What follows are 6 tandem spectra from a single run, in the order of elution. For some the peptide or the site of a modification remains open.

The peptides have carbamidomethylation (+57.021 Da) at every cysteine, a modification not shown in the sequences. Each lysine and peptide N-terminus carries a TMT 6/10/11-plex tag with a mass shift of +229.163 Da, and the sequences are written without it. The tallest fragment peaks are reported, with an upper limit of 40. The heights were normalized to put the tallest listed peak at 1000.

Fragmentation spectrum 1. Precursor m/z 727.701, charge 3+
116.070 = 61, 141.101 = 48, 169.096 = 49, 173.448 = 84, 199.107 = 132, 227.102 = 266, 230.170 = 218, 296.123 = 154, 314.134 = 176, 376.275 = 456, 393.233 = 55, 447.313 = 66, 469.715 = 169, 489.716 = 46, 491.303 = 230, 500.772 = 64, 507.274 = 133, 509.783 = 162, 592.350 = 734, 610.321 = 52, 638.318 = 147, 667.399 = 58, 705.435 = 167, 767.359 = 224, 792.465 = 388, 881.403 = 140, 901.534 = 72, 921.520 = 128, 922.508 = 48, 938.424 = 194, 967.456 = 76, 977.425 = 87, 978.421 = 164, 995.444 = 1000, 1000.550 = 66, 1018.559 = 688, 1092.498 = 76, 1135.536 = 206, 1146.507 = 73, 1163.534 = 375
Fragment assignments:
mz,ion
376.275,y1+ +K
491.303,y2+ +D
592.350,y3+ +T
705.435,y4+ +I
792.465,y5+ +S
1018.559,y7+ +PE
509.783,y7++
393.233,b1+ +Y
507.274,b2+ +N
638.318,b3+ +M
767.359,b4+ +E
881.403,b5+ +N
938.424,b6+ +G
995.444,b7+ +G
1092.498,b8+ +P
1163.534,b9+ +A
1000.550,y7-H2O+
977.425,b7-H2O+
978.421,b7-NH3+
1146.507,b9-NH3+
610.321,a3+
967.456,a7+
1135.536,a9+
141.101,internal PA-CO
169.096,internal PA
199.107,internal PE-CO
227.102,internal PE
296.123,internal PES-H2O
314.134,internal PES
230.170,intact tag
Rank 1: YNMENGGPAPESITDK
Probability: 99%

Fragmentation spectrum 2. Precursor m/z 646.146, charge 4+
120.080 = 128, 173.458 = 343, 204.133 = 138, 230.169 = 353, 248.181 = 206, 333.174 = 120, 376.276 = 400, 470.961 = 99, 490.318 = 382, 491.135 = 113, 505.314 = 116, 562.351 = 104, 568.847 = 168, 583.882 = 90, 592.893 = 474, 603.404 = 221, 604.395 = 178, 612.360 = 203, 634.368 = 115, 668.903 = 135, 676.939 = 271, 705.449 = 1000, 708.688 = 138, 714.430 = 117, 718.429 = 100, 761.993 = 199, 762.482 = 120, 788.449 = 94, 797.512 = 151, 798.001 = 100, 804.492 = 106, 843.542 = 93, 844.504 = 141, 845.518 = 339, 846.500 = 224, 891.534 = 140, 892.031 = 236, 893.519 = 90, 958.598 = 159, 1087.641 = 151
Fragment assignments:
mz,ion
376.276,y1+ +K
490.318,y2+ +N
603.404,y3+ +L
846.500,y5+ +DQ
592.893,b8++
676.939,b10++ +PA
705.449,b11++ +G
761.993,b12++ +L
797.512,b13++ +A
714.430,y4-NH3+
583.882,b8-H2O++
230.169,intact tag
Rank 1: KVAIIGSGPAGLAAADQLNK
Probability: 90%

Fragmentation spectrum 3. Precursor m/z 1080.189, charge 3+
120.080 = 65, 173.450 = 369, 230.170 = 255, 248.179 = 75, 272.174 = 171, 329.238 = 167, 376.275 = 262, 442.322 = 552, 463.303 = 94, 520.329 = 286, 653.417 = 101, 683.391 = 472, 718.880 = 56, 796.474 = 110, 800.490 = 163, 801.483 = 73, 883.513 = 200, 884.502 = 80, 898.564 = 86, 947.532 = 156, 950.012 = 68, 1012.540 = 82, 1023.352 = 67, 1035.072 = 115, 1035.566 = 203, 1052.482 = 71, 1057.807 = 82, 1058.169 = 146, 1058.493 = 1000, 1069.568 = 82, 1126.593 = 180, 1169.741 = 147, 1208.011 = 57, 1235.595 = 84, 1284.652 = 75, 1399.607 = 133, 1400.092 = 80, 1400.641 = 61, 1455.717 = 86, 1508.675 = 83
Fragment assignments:
mz,ion
376.275,y1+ +K
463.303,y2+ +S
520.329,y3+ +G
683.391,y4+ +Y
796.474,y5+ +I
883.513,y6+ +S
1012.540,y7+ +E
1069.568,y8+ +G
1126.593,y9+ +G
1284.652,y11+ +GT
1455.717,y13+ +GN
329.238,b1+ +V
442.322,b2+ +I
653.417,b4+ +PN
800.490,b5+ +F
947.532,b6+ +M(ox)
1235.595,b8+ +CQ
120.080,imm. F
230.170,intact tag
Rank 1: VIPNFM(ox)CQGGDFTAGNGTGGESIYGSK
Probability: 99%

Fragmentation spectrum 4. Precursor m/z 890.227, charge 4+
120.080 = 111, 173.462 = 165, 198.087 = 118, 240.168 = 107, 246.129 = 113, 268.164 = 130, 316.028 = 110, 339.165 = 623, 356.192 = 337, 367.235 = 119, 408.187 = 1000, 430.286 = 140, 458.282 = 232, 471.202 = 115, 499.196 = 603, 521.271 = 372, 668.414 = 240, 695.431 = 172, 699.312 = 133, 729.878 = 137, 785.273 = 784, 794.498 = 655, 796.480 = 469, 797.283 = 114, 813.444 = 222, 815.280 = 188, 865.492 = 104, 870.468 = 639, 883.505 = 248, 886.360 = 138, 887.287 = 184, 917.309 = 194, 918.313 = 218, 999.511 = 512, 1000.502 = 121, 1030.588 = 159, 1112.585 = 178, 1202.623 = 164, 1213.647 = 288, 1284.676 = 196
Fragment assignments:
mz,ion
430.286,b2+ +TV
695.431,b5+ +PPA
794.498,b6+ +V
120.080,imm. F
Rank 1: TVPPAVPGIVFLSGGQSEEEATLNLNAM(ox)NK
Probability: 60%

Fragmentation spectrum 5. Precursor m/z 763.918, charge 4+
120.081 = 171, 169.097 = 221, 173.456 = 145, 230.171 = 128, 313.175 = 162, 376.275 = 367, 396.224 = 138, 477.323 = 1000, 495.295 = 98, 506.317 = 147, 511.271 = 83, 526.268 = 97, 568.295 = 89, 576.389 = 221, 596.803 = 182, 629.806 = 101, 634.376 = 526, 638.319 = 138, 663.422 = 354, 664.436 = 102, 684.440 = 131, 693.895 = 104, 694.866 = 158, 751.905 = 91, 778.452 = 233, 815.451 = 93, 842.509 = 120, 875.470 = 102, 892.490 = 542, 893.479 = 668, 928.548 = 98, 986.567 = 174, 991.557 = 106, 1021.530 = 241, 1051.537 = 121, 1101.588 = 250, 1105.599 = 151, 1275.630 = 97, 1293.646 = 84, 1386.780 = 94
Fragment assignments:
mz,ion
376.275,y1+ +K
477.323,y2+ +T
576.389,y3+ +V
663.422,y4+ +S
778.452,y5+ +D
892.490,y6+ +N
991.557,y7+ +V
1105.599,y8+ +N
1386.780,y11+ +PAI
693.895,y11++
506.317,b2+ +LY
634.376,b3+ +Q
893.479,b5+ +MQ
1021.530,b6+ +Q
1293.646,b9+ +NGT
815.451,y13-NH3++
875.470,b5-H2O+
1275.630,b9-H2O+
169.097,internal PA
396.224,internal PAIN
495.295,internal PAINV
120.081,imm. F
230.171,intact tag
Rank 1: LYQMQQNGTLLFPAINVNDSVTK
Probability: 99%

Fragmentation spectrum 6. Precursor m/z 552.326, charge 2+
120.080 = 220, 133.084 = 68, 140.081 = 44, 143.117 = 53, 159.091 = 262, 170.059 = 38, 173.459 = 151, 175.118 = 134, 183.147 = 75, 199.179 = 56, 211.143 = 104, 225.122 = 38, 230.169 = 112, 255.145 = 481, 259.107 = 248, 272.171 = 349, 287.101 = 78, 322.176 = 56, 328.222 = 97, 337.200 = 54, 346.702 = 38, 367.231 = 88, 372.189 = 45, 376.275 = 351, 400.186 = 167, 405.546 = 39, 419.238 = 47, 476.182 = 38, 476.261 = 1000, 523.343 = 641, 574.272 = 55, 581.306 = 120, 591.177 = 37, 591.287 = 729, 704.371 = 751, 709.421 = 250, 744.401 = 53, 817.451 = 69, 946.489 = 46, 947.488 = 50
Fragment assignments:
mz,ion
175.118,y1+ +R
272.171,y2+ +P
419.238,y3+ +F
476.261,y4+ +G
591.287,y5+ +D
704.371,y6+ +L
817.451,y7+ +L
255.145,y2-NH3+
120.080,imm. F
230.169,intact tag
Rank 1: GLLDGFPR
Probability: 95%

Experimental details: The analysed material came from Arabidopsis thaliana. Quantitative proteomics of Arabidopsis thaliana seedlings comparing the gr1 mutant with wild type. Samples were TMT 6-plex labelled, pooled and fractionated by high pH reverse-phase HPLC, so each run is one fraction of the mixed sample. Peptides were produced with trypsin as the protease. Acquisition: HCD on Q Exactive.